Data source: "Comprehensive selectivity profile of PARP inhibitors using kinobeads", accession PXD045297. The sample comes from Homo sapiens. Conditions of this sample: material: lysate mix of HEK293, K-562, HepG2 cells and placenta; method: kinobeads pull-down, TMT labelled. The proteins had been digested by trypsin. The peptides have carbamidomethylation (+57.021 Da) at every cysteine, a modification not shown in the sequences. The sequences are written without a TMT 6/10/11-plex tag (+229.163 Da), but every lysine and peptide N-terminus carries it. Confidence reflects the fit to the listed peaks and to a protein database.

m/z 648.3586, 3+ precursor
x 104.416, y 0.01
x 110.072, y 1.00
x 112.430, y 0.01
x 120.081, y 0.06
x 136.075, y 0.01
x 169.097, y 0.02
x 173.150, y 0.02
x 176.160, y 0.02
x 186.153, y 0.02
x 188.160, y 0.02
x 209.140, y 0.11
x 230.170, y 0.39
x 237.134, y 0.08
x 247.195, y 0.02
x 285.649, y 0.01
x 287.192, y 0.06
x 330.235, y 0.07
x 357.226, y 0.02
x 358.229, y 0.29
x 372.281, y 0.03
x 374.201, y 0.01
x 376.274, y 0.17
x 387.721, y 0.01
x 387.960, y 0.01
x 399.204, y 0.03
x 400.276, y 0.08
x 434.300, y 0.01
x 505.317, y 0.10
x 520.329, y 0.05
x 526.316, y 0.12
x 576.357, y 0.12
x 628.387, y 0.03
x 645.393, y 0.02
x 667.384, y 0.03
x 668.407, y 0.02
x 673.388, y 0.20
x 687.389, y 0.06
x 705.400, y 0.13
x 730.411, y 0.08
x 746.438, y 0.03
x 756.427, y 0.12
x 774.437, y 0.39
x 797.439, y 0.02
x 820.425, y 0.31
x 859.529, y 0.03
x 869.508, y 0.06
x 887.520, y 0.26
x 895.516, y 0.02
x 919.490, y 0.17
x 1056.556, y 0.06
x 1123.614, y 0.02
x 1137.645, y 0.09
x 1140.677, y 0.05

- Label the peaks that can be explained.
  imm. H (110.07), imm. F (120.08), int. PA (169.10), int. HV-CO (209.14), cleaved tag (230.17), int. HV (237.13), a1 (330.24), b1 (358.23), y1 (376.27), y2 (505.32), b3 (526.32), y3 (576.36), a4 (645.39), b4 (673.39), y4-H2O (687.39), y4 (705.40), a5 (746.44), b5-H2O (756.43), b5 (774.44), y5 (820.43), a6 (859.53), b6-H2O (869.51), b6 (887.52), y6 (919.49), y7 (1056.56)

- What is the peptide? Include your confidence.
  QPAFTIHVDEAEK (confident)

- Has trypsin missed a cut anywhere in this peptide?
  Missed sites: 0.

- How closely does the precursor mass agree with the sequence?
  Calculated m/z: 648.3595; error: -1.3 ppm.

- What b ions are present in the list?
  b1, b3, b4, b5 and b6.